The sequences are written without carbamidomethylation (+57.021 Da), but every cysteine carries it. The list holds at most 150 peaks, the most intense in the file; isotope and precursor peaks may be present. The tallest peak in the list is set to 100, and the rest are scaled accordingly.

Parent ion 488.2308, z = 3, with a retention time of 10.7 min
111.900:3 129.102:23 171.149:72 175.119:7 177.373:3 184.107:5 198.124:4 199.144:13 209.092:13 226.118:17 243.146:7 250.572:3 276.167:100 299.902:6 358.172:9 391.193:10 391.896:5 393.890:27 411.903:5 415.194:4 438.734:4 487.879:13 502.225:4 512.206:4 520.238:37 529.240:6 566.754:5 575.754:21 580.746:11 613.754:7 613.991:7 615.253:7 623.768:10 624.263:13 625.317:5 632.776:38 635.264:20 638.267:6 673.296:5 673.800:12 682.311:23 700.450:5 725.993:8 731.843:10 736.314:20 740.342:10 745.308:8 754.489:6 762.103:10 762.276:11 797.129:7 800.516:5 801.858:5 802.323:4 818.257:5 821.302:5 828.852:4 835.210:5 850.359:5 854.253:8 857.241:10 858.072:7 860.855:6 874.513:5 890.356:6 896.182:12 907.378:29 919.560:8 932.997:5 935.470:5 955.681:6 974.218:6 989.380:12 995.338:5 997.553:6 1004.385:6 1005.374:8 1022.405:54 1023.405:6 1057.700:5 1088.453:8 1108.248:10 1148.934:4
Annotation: 175.119 = y1 +R, 276.167 = y2 +T, 391.193 = y3 +D, 520.238 = y4 +E, 635.264 = y5 +D, 736.314 = y6 +T, 850.359 = y7 +N, 907.378 = y8 +G, 1022.405 = y9 +D, 575.754 = y10 2+ +K, 632.776 = y11 2+ +N, 682.311 = y12 2+ +V, 199.144 = b2 +VV, 502.225 = y4-H2O, 890.356 = y8-NH3, 1005.374 = y9-NH3, 566.754 = y10-H2O 2+, 623.768 = y11-H2O 2+, 624.263 = y11-NH3 2+, 673.800 = y12-NH3 2+, 171.149 = a2, 731.843 = parent 2+, 243.146 = int. NK, 358.172 = int. NKD, 415.194 = int. NKDG, 1023.405 = y9 isotope
Proposed peptide: VVNKDGNTDEDTR
Reliability: confident, 99%
Modifications: none
Molecular formula: C57H95N19O26
Theoretical neutral mass: 1461.6696 Da
Error: +0.7 ppm
Share of listed intensity explained: 56%
Cleavages seen: 12 of 12
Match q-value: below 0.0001
Taxon: Pisum sativum
Residues whose order the peaks leave open: none

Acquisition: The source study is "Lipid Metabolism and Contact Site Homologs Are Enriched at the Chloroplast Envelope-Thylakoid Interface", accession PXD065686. The material is from Lathyrus oleraceus. Pea chloroplasts were lysed, and membranes were separated on discontinuous then continuous sucrose gradients. Fractions were TCA-precipitated, gel-loaded and digested in-gel with trypsin. Peptides were run by nano-LC-MS/MS on a CSH C18 column with an Orbitrap Eclipse and searched with Mascot. Sample conditions: material: chloroplast membrane fraction; extract: sucrose gradient membrane fraction, in-gel tryptic digest. The peptides come from proteins digested with trypsin. Tandem mass spectra were obtained on Orbitrap Eclipse.